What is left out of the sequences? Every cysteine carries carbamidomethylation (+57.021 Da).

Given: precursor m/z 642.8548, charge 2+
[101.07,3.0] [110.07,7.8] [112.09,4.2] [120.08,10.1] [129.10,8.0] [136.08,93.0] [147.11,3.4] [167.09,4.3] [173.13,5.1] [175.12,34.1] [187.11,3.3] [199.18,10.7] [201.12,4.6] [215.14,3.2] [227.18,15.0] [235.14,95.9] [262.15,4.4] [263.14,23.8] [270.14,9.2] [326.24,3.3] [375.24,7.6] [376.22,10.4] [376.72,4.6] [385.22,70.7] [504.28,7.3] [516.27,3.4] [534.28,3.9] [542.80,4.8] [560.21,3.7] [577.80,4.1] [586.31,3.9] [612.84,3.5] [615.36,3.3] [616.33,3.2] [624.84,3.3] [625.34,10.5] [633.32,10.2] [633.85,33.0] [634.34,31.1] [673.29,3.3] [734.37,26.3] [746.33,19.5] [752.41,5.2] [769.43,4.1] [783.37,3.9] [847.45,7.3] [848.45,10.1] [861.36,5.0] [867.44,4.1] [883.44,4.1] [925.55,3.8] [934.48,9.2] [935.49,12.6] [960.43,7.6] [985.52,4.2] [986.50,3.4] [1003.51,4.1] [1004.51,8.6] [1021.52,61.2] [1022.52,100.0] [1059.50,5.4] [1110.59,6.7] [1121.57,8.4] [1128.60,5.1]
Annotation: 175.12 is y1+, 769.43 is y6+, 385.22 is y6++, 542.80 is y9++, 586.31 is y10++, 201.12 is b2+, 516.27 is b5+, 1110.59 is b10+, 615.36 is y5-NH3+, 752.41 is y6-NH3+, 376.22 is y6-H2O++, 376.72 is y6-NH3++, 867.44 is y7-NH3+, 534.28 is y9-NH3++, 577.80 is y10-NH3++, 270.14 is b3-H2O+, 173.13 is a2+, 633.85 is precursor-H2O++, 634.34 is precursor-NH3++, 110.07 is imm H, 112.09 is imm R-NH3
Ranked matches:
1. LSSLDHTSIRR (confidence 0.55)
2. other (confidence 0.45)

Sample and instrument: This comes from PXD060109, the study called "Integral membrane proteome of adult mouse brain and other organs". Species of origin: Mus musculus. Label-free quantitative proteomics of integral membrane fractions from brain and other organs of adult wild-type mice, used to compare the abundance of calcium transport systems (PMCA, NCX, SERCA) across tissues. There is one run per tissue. Conditions of this sample: genotype: wild type; material: lung; extract: integral membrane fraction (carbonate-extracted); time: adult. The sample was digested using trypsin.